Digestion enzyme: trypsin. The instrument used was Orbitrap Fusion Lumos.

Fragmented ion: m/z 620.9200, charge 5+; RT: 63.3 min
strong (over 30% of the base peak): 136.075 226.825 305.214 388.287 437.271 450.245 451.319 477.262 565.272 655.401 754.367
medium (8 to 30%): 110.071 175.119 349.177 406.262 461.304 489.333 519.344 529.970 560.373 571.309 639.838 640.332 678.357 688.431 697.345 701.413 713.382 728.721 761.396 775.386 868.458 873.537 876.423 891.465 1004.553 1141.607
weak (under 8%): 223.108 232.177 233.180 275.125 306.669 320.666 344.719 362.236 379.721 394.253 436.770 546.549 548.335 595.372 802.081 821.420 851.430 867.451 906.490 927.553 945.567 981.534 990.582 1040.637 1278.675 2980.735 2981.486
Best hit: [+304.2071]-GDYGGYK[+304.2071]DDSGVHHLNVLDFQR, secure
Formula: C125[13C]14H208N34[15N]4O42
Calculated mass: 3099.5659 Da
Error: -0.7 ppm
Explained intensity: 57%
Bonds covered: 17 of 21
Observed mass: 3099.564 Da
Ions assigned: 477.262 b(2) | 136.075 immonium Y | 754.367 b(5) | 305.214 cleaved tag | 450.245 y(3) | 565.272 y(4) | 640.332 b(3) | 1004.553 y(8) | 678.357 y(5) | 1141.607 y(9) | 891.465 y(7) | 761.396 y(13) 2+ | 697.345 b(4) | 110.071 immonium H | 876.423 y(15) 2+ | 639.838 y(10) 2+ | 775.386 b(16) 3+ | 728.721 y(16) 3+ | 571.309 y(9) 2+ | 175.119 y(1) | 548.335 internal K[+304.2071]D | 362.236 b(1) | 275.125 internal HH | 802.081 y(18) 3+ | 1278.675 y(10)